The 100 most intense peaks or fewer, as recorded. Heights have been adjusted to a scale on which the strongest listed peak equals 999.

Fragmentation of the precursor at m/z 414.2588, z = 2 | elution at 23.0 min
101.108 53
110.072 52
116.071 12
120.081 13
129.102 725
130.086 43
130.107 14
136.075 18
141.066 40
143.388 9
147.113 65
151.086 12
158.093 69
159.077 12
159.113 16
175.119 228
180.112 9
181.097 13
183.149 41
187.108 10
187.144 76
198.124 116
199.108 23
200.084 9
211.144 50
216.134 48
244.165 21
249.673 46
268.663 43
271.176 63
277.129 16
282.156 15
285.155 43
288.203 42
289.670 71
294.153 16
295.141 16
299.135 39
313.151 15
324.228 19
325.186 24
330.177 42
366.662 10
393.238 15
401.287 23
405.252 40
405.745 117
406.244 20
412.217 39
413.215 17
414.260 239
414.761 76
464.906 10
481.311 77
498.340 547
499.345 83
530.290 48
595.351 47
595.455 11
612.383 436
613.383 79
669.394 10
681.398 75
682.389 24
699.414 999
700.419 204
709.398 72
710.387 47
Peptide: KSNPIIR
Estimated probability: 99%
Chemical formula: C36H66N12O10; Mass error: +0.7 ppm; Bonds covered: 6 of 6; Protein: NADH-cytochrome b5 reductase 3 (CYB5R3, P00387); Location: 164-170; Neutral mass: 826.503 Da
Peak labels: 175.12 is y1; 288.20 is y2; 401.29 is y3; 498.34 is y4; 249.67 is y4^2+; 612.38 is y5; 699.41 is y6; 216.13 is b2; 330.18 is b3; 158.09 is y1-17; 271.18 is y2-17; 481.31 is y4-17; 595.35 is y5-17; 681.40 is y6-18; 682.39 is y6-17; 198.12 is b2-18; 199.11 is b2-17; 313.15 is b3-17; 101.11 is a1; 405.25 is prec-18^2+; 405.75 is prec-17^2+; 414.26 is prec^2+; 183.15 is PI-28 internal; 211.14 is PI internal; 299.14 is SNP internal; 324.23 is PII internal; 325.19 is NPI internal; 412.22 is SNPI internal; 406.24 is prec-17^2+ iso1; 414.76 is prec^2+ iso1; 499.35 is y4 iso1; 613.38 is y5 iso1; 700.42 is y6 iso1

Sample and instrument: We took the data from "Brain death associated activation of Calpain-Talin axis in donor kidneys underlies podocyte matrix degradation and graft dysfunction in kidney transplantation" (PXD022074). The sample is from Homo sapiens. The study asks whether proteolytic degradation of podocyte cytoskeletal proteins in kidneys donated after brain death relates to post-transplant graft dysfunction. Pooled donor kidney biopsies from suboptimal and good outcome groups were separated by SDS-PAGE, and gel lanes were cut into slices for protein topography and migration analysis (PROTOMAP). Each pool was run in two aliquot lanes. Sample details: run type: fraction series; material: kidney cortex biopsy, pooled; fraction: gel slice 17. Proteins were subjected to digestion with trypsin. Mass spectrometer: Q Exactive HF.